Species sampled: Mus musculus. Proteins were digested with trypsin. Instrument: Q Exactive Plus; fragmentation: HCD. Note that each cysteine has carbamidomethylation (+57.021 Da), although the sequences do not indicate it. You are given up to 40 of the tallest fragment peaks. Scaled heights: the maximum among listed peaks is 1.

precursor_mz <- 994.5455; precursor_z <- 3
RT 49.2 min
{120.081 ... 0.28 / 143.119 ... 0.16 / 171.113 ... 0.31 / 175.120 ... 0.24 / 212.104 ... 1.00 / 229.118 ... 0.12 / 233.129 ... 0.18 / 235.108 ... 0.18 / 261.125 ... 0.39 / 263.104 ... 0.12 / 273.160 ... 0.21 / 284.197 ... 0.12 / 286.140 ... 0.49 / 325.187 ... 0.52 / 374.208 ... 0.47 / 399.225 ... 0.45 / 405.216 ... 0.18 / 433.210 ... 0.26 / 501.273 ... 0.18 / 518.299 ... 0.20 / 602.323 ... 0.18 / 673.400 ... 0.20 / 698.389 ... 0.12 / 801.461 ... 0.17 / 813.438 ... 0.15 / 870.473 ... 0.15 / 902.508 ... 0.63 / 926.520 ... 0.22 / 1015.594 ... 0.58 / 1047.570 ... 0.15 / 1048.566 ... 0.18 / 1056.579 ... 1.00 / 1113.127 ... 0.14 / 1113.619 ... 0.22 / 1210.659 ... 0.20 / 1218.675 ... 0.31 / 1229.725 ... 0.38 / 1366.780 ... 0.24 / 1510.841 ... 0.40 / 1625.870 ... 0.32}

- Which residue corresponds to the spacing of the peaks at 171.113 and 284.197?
  The gap equals 113.084 and corresponds to leucine or isoleucine (L/I), which has a residue mass of 113.084.

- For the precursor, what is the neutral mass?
  The calculation (m/z − 1.00728) × 3 returns 2980.615 Da.

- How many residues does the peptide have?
  Residues: 26.

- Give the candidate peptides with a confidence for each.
  LGLDFPNLPYLIDGSHK[hydroxyisobutyryl]ITQSNAILR, very likely, 90%

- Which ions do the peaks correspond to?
  120.081	F immonium
143.119	a2
171.113	b2
175.120	y1
212.104	internal-PN
229.118	internal-LD
233.129	internal-PY-CO
235.108	internal-DF-CO
261.125	internal-PY
263.104	internal-DF
284.197	b3
286.140	internal-GLD
325.187	internal-PNL
374.208	internal-LPY
399.225	b4
433.210	internal-GLDF
602.323	internal-PYLID
673.400	y6
698.389	internal-PNLPYL
801.461	y7
813.438	y14 2+
870.473	b8
902.508	y8
926.520	y16 2+
1015.594	y9
1047.570	y18-H2O 2+
1056.579	y18 2+
1113.127	y19 2+
1113.619	y19 2+ iso1
1218.675	y21 2+
1229.725	y10
1366.780	y11
1510.841	y13
1625.870	y14

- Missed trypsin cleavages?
  Missed cleavages: none.

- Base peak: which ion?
  At m/z 1056.579: y18 2+, corresponding to the last 18 residues (PYLIDGSHKITQSNAILR), charge 2+.

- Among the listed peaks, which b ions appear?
  b2, b3, b4 and b8.